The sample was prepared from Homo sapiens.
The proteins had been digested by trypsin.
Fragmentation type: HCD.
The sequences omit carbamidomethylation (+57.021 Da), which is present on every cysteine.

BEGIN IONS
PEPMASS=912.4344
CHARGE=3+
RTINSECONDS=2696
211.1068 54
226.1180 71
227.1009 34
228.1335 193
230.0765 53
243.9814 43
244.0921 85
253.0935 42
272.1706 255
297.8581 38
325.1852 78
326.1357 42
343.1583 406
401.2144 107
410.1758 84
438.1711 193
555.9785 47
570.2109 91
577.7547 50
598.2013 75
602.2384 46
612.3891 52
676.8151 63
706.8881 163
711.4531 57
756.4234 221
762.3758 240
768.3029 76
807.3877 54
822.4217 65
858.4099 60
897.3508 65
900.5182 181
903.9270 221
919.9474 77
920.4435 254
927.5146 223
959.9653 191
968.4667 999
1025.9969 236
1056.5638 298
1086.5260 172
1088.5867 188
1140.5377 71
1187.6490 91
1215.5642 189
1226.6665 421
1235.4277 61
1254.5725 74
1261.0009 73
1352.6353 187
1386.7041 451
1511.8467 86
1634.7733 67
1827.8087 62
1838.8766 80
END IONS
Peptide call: VQDINDNPPEFLHETYHANVPER isolated at M+1
Chance of being right: 55%
Next best: VQDINDN(+0.98)PPEFLHETYHANVPER (prob. 30%)
The 1 Da shift has two readings: isotope or deamidation.
Precursor neutral mass: 2734.281 Da (M+1 peak)
Ion assignments (best match): 211.1068: b_2-NH3, 228.1335: b_2, 326.1357: b_3-NH3, 343.1583: b_3, 401.2144: y_3, 676.8151: y_11 2+, 822.4217: y_7, 919.9474: y_15 2+, 920.4435: y_15 2+ 13C, 959.9653: y_16-NH3 2+, 968.4667: y_16 2+, 1086.5260: y_9, 1215.5642: y_10, 1352.6353: y_11, 1838.8766: y_15